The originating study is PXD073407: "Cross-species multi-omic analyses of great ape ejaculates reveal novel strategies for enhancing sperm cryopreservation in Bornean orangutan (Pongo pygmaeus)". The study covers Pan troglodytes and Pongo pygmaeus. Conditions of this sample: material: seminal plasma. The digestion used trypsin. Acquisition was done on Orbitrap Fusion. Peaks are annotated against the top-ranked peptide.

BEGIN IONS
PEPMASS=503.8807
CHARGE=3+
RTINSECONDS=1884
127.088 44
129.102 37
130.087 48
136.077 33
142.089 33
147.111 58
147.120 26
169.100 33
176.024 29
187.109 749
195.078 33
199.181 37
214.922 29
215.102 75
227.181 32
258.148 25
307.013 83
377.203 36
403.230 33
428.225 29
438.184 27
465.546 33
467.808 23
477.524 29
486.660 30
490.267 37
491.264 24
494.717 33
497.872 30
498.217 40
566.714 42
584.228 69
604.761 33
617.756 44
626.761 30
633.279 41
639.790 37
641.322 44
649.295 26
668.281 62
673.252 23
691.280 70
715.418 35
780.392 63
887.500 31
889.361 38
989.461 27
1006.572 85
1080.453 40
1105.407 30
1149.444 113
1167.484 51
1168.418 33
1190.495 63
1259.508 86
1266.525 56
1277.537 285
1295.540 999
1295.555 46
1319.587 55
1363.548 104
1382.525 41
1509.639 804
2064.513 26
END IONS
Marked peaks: -
Ranked matches: unknown